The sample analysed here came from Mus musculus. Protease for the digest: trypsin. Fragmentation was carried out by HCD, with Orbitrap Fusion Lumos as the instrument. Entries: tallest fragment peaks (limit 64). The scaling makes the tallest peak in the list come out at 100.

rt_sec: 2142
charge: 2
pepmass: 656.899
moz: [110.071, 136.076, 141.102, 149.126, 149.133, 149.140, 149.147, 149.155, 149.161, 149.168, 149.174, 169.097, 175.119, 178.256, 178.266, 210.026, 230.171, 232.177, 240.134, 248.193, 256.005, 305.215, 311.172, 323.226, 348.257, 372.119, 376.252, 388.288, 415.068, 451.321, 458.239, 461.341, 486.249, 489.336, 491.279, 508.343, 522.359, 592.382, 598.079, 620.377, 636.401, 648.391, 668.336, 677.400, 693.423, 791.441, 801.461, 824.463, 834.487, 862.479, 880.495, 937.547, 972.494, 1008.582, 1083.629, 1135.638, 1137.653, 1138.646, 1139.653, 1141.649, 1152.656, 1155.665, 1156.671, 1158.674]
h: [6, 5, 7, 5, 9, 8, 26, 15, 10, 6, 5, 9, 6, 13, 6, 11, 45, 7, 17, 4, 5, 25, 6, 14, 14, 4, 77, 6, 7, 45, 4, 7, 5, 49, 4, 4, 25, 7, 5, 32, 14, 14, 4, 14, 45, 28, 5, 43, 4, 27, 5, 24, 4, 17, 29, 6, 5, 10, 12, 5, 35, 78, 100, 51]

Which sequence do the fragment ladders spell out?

The 2+ precursor ion, m/z 656.899, has neutral mass 1311.783 Da.

Series: y; read from: C-terminus; start: water plus a proton (19.018):
y1 451.321: +432.303 = K(+304.21)
y2 522.359: +71.038 = A
y3 636.401: +114.042 = N
y4 693.423: +57.022 = G
y5 824.463: +131.040 = M
y6 937.547: +113.084 = L/I
Mass difference, last y ion to MH+: 375.24 = A with the terminal +304.21

b fragments, read from the N-terminus, starting with one proton (1.007):
b1 376.252: +375.245 = A with the terminal +304.21
b2 489.336: +113.084 = L/I
b3 620.377: +131.041 = M
b4 677.400: +57.023 = G
b5 791.441: +114.041 = N
b6 862.479: +71.038 = A
Subtract the last b ion from the whole peptide (MH+, less water): 432.30 = K(+304.21)

Matched peptide: [TMTpro]-AIMGNAK[TMTpro]. Calculated mass: 1311.783 Da. The steps do not tell L from I, so the letters chosen there are not shown by the ladders.

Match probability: 99%
Peak assignments:
- 305.215: cleaved tag
- 348.257: a1
- 376.252: b1
- 451.321: y1
- 461.341: a2
- 489.336: b2
- 522.359: y2
- 592.382: a3
- 620.377: b3
- 636.401: y3
- 648.391: p-NH3²⁺
- 677.400: b4
- 693.423: y4
- 791.441: b5
- 824.463: y5
- 834.487: a6
- 862.479: b6
- 937.547: y6